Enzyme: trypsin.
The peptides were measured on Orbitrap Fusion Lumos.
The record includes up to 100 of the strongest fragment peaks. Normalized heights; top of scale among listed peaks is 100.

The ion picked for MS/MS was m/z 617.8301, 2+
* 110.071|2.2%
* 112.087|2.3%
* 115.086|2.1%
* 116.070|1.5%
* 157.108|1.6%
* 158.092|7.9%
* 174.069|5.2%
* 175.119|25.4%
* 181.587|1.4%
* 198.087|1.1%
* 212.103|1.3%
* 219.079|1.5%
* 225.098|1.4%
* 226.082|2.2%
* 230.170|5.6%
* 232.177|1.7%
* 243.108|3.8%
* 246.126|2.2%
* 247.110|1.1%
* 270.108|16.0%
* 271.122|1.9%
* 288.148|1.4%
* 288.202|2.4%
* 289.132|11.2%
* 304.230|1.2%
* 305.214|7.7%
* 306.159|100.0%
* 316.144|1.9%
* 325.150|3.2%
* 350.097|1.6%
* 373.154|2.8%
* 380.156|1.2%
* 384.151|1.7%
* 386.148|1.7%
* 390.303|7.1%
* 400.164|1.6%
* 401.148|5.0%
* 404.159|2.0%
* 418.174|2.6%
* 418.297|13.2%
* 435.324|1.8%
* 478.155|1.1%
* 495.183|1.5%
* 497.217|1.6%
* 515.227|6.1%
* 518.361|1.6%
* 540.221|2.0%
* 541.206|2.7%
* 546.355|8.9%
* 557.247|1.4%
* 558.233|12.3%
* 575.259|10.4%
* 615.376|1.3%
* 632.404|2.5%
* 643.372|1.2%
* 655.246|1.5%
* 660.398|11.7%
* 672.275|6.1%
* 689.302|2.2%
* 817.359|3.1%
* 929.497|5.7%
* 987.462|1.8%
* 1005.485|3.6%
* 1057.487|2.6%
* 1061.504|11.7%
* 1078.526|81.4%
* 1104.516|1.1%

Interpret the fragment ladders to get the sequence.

Converting the precursor at m/z 617.8301 (2+) to neutral mass gives 1233.646 Da.

y series, read from the C-terminus, starting from water plus a proton (19.018):
y1 175.119: +156.101 = R
y2 306.159: +131.040 = M
y ion 575.259: +269.100 = a gap (residues unknown)
y ion 689.302: +114.043 = N
y ion 817.359: +128.057 = Q
Spacing between the final y ion and MH+: 417.29 = L/I with the terminal +304.21

Take a proton (1.007) as the start and read the b series from the N-terminus:
b1 418.297: +417.290 = L/I with the terminal +304.21
b2 546.355: +128.058 = Q
b3 660.398: +114.043 = N
b ion 929.497: +269.099 = a gap (residues unknown)
Step from the last b ion to MH+ less water: 287.15 = a gap (could be M + R, or T + W, in either order)

Sequence with mass gaps: [TMTpro]-LQN<269.099>MR. L is written for L/I.

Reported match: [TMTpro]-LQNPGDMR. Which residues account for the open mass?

PGD accounts for the 269.099 gap (calc. 269.101).
Peptide mass: 1233.646 Da (calculated).

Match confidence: 99%
Peak labels:
- y(2)+, 306.159
- y(1)+, 175.119
- int PGD, 270.108
- b(1)+, 418.297
- y(5)-NH3+, 558.233
- b(3)+, 660.398
- y(2)-NH3+, 289.132
- y(5)+, 575.259
- b(2)+, 546.355
- y(1)-NH3+, 158.092
- tag ion, 305.214
- a(1)+, 390.303
- y(6)-NH3+, 672.275
- b(6)+, 929.497
- int PGDM, 401.148
- int QN, 243.108
- y(7)+, 817.359
- a(3)+, 632.404
- Imm-R-NH3, 112.087
- y(6)+, 689.302
- y(3)-NH3+, 404.159
- int NPGD, 384.151
- a(2)+, 518.361
- y(1)-H2O+, 157.108
- y(5)-H2O+, 557.247
- y(2)-H2O+, 288.148
- int NP, 212.103
- b(3)-NH3+, 643.372